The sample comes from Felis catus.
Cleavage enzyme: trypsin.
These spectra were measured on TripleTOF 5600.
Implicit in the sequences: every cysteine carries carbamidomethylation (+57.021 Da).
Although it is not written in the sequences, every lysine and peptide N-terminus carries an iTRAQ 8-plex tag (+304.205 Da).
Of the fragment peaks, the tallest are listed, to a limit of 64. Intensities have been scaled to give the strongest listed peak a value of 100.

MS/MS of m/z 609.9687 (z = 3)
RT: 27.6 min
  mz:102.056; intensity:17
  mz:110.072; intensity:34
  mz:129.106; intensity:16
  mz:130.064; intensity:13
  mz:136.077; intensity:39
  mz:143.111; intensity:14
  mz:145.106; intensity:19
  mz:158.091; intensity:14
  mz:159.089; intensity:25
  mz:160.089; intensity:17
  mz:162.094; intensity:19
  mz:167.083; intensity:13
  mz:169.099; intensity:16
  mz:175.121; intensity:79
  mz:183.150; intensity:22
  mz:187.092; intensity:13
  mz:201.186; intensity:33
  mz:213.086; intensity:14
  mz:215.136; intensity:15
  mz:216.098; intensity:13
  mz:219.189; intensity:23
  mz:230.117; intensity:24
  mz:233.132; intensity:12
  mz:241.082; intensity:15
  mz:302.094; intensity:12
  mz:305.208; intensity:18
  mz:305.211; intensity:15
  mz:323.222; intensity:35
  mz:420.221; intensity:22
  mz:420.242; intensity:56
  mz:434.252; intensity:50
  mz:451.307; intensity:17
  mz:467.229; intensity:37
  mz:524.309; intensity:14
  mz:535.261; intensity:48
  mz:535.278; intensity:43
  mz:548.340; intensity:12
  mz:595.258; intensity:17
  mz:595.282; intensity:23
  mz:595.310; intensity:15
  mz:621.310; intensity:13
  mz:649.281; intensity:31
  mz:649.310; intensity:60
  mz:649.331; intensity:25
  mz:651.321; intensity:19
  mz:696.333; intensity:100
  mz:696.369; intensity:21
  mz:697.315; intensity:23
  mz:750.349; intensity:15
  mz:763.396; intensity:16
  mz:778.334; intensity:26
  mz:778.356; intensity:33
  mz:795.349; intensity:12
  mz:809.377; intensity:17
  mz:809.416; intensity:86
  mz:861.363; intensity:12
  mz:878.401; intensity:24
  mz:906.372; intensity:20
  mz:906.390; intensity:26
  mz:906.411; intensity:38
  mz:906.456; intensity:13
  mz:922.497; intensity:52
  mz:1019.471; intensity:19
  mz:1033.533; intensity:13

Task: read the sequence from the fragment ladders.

The precursor ion at m/z 609.9687 carries charge 3+, so its neutral mass is 1826.884 Da.

The y series goes from the C-terminus, and its starting value is water plus a proton (19.018):
y1 175.121: +156.103 = R
y3 467.229: +292.108 = a gap that fits E + Y (order open)
y4 595.282: +128.053 = Q
y5 696.333: +101.051 = T
y6 809.416: +113.083 = L/I
y7 922.497: +113.081 = L/I
Step from the final y ion to the whole peptide (MH+): 905.39 = a stretch of undetermined residues

Start at 1.007 (a proton) and follow the b series from the N-terminus:
b1 420.242: +419.235 = D with the terminal +304.21
b2 535.261: +115.019 = D
b3 649.310: +114.049 = N
b4 778.356: +129.046 = E
b5 906.411: +128.055 = Q

Combined: DDNEQLLTQ{292.108}R. These steps give only the mass of each gap. L stands for leucine or isoleucine, which have the same mass.

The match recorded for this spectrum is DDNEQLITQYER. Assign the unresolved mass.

YE accounts for the 292.108 gap (calc. 292.106).
The whole peptide comes to 1826.895 Da, against 1826.884 measured.

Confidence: very high, 99%
Fragment ions: 175.121 y1, 467.229 y3, 595.282 y4, 696.333 y5, 809.416 y6, 922.497 y7, 420.242 b1, 535.261 b2, 649.310 b3, 778.356 b4, 906.411 b5, 158.091 y1-NH3, 1033.533 y8-NH3, 621.310 a3, 102.056 immonium E, 136.077 immonium Y, 305.211 cleaved tag